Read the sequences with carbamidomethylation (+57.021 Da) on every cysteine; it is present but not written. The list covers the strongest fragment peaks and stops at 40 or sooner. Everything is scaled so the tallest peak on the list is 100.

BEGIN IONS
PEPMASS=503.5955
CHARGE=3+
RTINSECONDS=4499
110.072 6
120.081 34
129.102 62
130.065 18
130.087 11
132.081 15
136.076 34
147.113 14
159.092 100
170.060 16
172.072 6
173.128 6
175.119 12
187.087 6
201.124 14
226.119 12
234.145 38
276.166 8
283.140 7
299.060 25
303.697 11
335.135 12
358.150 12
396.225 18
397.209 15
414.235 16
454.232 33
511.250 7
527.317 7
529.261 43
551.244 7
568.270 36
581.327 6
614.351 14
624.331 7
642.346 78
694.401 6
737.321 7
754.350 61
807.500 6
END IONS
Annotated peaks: 147.113 -> y1; 234.145 -> y2; 397.209 -> y3; 454.232 -> y4; 568.270 -> y5; 754.350 -> y6; 414.235 -> b4; 529.261 -> b5; 642.346 -> b6; 129.102 -> y1-H2O; 130.087 -> y1-NH3; 551.244 -> y5-NH3; 737.321 -> y6-NH3; 283.140 -> b3-H2O; 396.225 -> b4-H2O; 511.250 -> b5-H2O; 624.331 -> b6-H2O; 614.351 -> a6; 172.072 -> internal NG; 335.135 -> internal NGY; 358.150 -> internal WNG; 136.076 -> Imm-Y; 159.092 -> Imm-W
Proposed peptide: N(+0.98)GKIDLIWNGYSK
Confidence in the match: 95%
PTMs: deamidation on N1; Monoisotopic mass: 1507.7671 Da; Explained intensity: 75%; Bond coverage: 9 of 12; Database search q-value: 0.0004; From protein: Amino acid ABC transporter substrate-binding protein (IGS65_002410, A0AAX1K3R8); Organism: Streptococcus mutans

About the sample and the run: Source species: Streptococcus mutans serotype C. The sample: material: cytoplasmic membrane; medium: Terleckyj defined medium; genotype: sfp deletion. Protease used: trypsin. Instrument | Q Exactive HF.